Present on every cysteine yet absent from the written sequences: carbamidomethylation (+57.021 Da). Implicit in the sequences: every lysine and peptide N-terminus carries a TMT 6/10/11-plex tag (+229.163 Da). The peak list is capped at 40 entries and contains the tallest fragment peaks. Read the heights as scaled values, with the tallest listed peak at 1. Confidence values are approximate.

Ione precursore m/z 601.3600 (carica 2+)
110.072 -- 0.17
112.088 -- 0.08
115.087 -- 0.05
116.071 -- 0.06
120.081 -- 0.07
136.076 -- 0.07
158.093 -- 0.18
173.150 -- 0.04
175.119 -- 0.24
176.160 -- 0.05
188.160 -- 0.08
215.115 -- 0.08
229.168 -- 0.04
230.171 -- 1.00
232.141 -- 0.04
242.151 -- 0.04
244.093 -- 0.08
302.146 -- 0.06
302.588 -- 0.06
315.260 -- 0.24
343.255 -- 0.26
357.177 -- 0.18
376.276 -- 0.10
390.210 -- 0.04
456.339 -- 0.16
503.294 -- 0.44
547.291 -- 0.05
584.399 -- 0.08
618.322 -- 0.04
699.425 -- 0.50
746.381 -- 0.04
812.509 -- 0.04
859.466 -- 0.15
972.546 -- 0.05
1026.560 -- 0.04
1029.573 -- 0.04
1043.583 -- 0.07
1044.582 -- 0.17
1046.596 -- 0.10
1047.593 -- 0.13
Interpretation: ILQDIASGR [0.99]
Mods: only the fixed ones
Elemental formula: C49[13C]4H93N14[15N]O16
Precursor mass error: +2.1 ppm
Bonds covered: 7 of 8
Source protein: NADH-ubiquinone oxidoreductase 75 kDa subunit, mitochondrial (Ndufs1, Q91VD9)
Residues: 451-459
Observed mass: 1200.705 Da
Residues whose order the peaks leave open: A6-S7
Matched peaks: 230.171 = cleaved tag | 699.425 = b4 | 503.294 = y5 | 343.255 = b1 | 315.260 = a1 | 175.119 = y1 | 158.093 = y1-NH3 | 357.177 = LQD internal | 456.339 = b2 | 859.466 = y8 | 244.093 = QD internal | 112.088 = immonium R-NH3 | 215.115 = y2-NH3 | 584.399 = b3 | 302.146 = y3-NH3 | 242.151 = LQ internal | 746.381 = y7 | 618.322 = y6 | 390.210 = y4 | 812.509 = b5 | 232.141 = y2

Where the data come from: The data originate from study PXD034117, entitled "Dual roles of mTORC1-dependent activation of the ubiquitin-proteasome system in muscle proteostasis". Derived from Mus musculus. Conditions of this sample: material: skeletal muscle. Peptides were generated by digestion with trypsin. Instrument | Q Exactive HF.